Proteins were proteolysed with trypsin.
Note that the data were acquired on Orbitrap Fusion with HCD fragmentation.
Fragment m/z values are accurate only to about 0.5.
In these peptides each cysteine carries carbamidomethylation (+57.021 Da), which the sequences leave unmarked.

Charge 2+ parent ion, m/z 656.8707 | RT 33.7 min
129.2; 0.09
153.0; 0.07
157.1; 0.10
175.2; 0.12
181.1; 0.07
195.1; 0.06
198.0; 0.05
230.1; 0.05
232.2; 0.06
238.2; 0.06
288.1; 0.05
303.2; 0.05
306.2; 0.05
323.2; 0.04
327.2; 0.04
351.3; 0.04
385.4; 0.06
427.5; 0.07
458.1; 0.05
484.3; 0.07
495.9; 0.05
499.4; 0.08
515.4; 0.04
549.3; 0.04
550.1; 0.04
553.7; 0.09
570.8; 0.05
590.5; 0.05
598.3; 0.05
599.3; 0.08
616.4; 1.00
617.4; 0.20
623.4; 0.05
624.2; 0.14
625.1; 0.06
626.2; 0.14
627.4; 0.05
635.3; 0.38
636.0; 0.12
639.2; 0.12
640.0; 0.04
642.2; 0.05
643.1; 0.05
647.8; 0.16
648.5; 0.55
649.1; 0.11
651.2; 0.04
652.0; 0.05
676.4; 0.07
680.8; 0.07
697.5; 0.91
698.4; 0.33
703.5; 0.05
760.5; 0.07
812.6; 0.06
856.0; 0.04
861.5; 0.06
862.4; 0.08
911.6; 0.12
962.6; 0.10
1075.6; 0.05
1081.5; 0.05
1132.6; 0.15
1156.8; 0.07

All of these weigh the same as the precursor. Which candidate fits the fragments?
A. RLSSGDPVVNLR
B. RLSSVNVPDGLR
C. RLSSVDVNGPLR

A

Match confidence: almost certain, 99%
Peak assignments: y1 175.2, y6 697.5, y11 1156.8, b6 616.4, b9 911.6, y1-H2O 157.1, y3-NH3 385.4, b4-NH3 427.5, b5-NH3 484.3, b6-H2O 598.3, b6-NH3 599.3, a1 129.2, parent-H2O 2+ 647.8, b6 isotope 617.4, y6 isotope 698.4